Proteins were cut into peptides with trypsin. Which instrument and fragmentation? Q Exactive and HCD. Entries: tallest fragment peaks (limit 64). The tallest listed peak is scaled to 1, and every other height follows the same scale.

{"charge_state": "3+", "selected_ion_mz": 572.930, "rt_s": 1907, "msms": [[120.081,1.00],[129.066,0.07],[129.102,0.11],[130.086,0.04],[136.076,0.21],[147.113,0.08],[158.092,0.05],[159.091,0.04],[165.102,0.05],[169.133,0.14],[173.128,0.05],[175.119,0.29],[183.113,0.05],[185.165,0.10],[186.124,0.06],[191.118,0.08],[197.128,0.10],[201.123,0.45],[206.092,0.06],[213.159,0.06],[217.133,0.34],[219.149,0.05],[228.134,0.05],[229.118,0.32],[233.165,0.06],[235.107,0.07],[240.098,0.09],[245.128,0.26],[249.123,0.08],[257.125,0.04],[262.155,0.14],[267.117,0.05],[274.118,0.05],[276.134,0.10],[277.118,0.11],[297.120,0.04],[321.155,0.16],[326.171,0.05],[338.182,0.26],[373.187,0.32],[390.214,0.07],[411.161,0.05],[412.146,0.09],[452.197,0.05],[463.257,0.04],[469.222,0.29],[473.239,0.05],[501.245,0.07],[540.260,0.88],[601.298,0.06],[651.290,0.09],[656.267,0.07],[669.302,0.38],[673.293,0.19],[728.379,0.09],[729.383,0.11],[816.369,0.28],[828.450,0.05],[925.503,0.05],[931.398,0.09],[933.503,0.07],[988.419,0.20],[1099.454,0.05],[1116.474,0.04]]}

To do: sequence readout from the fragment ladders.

Neutral precursor mass: 1715.768 Da, from m/z 572.930 at charge 3+.

Series: y; read from: C-terminus; start: water plus a proton (19.018):
y1 175.119: +156.101 = R
y2 338.182: +163.063 = Y
y3 469.222: +131.040 = M
y4 540.260: +71.038 = A
y5 669.302: +129.042 = E
y6 816.369: +147.067 = F
y7 931.398: +115.029 = D
y8 988.419: +57.021 = G
y9 1116.474: +128.055 = Q
Taking the last y ion from MH+ leaves 600.30 = an unread stretch

Reading the b ions from the N-terminus, with a proton (1.007) as the start:
b2 229.118: +228.111 = tentatively D + L/I, or E + V, or M + P, order unknown
b3 326.171: +97.053 = P
b4 473.239: +147.068 = F
b5 601.298: +128.059 = Q

These singly charged ions give only part of the sequence: {228.111}PFQQGDFEAMYR.

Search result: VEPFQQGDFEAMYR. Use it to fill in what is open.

- VE: calculated 228.111, observed 228.111
The whole peptide comes to 1715.761 Da, against 1715.768 measured.

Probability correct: 99%
Fragment ions: 175.119: y1 | 338.182: y2 | 469.222: y3 | 540.260: y4 | 669.302: y5 | 816.369: y6 | 931.398: y7 | 988.419: y8 | 1116.474: y9 | 229.118: b2 | 326.171: b3 | 473.239: b4 | 601.298: b5 | 158.092: y1-NH3 | 321.155: y2-NH3 | 452.197: y3-NH3 | 651.290: y5-H2O | 1099.454: y9-NH3 | 201.123: a2 | 217.133: int(PF-CO) | 245.128: int(PF) | 249.123: int(FE-CO) | 257.125: int(QQ) | 276.134: int(FQ) | 277.118: int(FE) | 373.187: int(PFQ) | 501.245: int(PFQQ) | 673.293: int(PFQQGD) | 120.081: imm F | 136.076: imm Y